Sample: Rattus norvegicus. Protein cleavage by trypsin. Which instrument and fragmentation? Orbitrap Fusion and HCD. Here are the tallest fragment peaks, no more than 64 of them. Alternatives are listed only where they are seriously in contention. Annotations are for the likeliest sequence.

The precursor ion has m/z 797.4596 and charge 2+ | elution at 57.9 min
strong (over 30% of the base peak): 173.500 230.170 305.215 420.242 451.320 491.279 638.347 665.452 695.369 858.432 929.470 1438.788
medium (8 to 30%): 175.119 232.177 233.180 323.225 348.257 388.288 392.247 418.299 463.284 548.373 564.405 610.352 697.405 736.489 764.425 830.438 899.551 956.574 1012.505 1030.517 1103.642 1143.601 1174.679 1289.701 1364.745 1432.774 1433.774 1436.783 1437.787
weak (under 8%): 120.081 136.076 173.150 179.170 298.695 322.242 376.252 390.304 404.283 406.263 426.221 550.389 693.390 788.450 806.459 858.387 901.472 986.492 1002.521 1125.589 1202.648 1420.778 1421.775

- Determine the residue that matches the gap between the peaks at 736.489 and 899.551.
  Between the peaks lies a gap of 163.062, matching tyrosine (Y), for which the residue mass is 163.063.

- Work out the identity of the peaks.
  y1 +K(+304.21) = 451.320, y2 +L = 564.405, y3 +T = 665.452, y4 +A = 736.489, y5 +Y = 899.551, y6 +G = 956.574, y7 +F = 1103.642, y8 +A = 1174.679, b1 +(+304.21)-D = 420.242, b2 +A = 491.279, b3 +F = 638.347, b4 +G = 695.369, b5 +Y = 858.432, b6 +A = 929.470, b7 +T = 1030.517, b8 +L = 1143.601, b7-H2O = 1012.505, b8-H2O = 1125.589, a1 = 392.247, a2 = 463.284, a3 = 610.352, a5 = 830.438, a6 = 901.472, a7 = 1002.521, precursor-H2O++ = 788.450, imm(F) = 120.081, imm(Y) = 136.076, cleaved tag = 305.215

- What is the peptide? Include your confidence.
  * (+304.21)-DAFGYATLK(+304.21) 0.99